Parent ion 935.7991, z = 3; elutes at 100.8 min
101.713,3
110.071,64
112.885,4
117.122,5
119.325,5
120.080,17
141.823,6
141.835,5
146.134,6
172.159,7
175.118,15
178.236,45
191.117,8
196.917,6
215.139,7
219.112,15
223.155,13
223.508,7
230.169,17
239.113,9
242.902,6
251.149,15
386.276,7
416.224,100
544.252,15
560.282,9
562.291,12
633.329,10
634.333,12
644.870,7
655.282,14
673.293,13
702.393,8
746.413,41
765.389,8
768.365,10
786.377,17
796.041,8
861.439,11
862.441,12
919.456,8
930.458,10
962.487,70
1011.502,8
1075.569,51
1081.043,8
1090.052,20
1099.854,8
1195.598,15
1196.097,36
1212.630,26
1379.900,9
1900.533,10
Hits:
1) FASEHTIFASNTSSLHITDIANATTR (highly likely)
Chemical formula: C121H189N35O42
Calculated mass: 2804.3729 Da
Precursor error: +0.9 ppm
Share of listed intensity explained: 53%
Bond coverage: 11 of 25
Protein match: 3-hydroxyacyl-CoA dehydrogenase (HADH, A0ABI7YAW0)
Protein positions: 143-168
Taxon: Felis catus
Precursor neutral mass: 2804.375 Da
Fragment assignments: 110.071 immonium H | 120.080 immonium F | 175.118 y1 | 191.117 a2 | 215.139 int(TI) | 219.112 b2 | 223.155 int(LH-28) | 239.113 int(HT) | 251.149 int(LH) | 562.291 y5 | 633.329 y6 | 655.282 b6-18 | 673.293 b6 | 746.413 y7 | 768.365 b7-18 | 786.377 b7 | 861.439 y8 | 862.441 y8 iso1 | 962.487 y9 | 1075.569 y10 | 1195.598 y11-17 | 1212.630 y11

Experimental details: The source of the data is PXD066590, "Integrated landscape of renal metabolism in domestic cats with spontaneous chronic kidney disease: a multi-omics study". Sample from Felis catus. Recorded for this sample: material: kidney cortex. Protease for the digest: trypsin. Analysis was carried out on Orbitrap Fusion Lumos.